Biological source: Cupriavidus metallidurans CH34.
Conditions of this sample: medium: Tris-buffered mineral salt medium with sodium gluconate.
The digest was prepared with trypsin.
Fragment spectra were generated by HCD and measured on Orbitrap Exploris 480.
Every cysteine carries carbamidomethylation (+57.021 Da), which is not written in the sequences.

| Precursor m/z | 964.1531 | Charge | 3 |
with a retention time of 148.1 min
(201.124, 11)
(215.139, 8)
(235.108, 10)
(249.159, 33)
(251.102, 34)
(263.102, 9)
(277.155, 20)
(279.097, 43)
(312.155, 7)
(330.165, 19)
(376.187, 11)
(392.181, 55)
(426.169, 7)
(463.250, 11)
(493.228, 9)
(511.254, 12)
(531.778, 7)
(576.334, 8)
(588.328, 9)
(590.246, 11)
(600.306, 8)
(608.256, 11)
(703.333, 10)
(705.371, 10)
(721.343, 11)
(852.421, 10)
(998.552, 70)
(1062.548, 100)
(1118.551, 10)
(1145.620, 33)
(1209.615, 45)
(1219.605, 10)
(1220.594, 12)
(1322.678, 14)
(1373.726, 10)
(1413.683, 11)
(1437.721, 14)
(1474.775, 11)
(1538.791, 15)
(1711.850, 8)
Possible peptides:
#1 YLDFVQGWAVNALGHSNEGMIQALEK	low, 60%
#2 something unlisted	low, 40%
Marked peaks: {"392.181": "b3", "249.159": "a2", "277.155": "b2", "376.187": "internal LDF", "1413.683": "y13", "1219.605": "y11", "1118.551": "y21-17^2", "588.328": "y5", "1711.850": "y16"}